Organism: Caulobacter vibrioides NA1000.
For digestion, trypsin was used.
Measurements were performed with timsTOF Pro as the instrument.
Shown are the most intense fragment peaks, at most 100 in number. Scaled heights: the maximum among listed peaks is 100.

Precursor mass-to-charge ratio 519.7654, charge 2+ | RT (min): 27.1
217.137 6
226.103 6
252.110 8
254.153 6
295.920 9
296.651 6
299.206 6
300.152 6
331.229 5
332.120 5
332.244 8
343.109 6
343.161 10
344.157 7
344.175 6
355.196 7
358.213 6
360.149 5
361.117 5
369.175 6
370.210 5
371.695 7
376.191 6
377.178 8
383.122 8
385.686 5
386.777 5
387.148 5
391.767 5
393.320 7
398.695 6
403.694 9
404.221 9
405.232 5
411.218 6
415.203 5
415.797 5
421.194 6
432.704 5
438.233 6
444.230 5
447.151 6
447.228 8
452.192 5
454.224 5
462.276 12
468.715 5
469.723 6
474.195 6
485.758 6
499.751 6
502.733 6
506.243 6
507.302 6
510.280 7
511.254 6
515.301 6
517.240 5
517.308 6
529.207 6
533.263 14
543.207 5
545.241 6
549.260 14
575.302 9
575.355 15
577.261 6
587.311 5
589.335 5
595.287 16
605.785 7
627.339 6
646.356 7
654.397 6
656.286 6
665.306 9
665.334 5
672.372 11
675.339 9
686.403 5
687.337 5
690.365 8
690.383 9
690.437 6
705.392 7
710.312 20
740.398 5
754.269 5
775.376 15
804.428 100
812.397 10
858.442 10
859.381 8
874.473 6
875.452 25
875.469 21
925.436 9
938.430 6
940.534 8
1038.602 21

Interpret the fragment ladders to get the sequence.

At charge 2+, a precursor m/z of 519.7654 gives a neutral mass of 1037.516 Da.

y ladder from the C-terminus, baseline water + proton = 19.018:
y? 331.229: +312.211 = maybe R + R
y? 462.276: +131.047 = M
y? 575.355: +113.079 = L/I
y? 690.383: +115.028 = D
y? 804.428: +114.045 = N
y? 875.469: +71.041 = A
Last y ion to MH+: 163.05 = Y

The steps fix YANDLM[gap 312.211], where a mass stands for residues that they leave open. Leu and Ile weigh the same, so both are written L.

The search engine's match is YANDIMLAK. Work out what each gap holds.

LAK accounts for the 312.211 gap (calc. 312.216).
Its calculated mass is 1037.522 Da, and the precursor gives 1037.516.

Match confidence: 0.99
What each peak is: 804.428 (y7), 875.469 (y8), 575.355 (y5), 462.276 (y4), 672.372 (y6-H2O), 858.442 (y8-NH3), 343.161 (NDI internal), 690.383 (y6), 438.233 (y8^2), 577.261 (b5), 511.254 (precursor-NH3^2), 358.213 (IML internal), 447.151 (b4-NH3), 331.229 (y3), 332.120 (b3-NH3)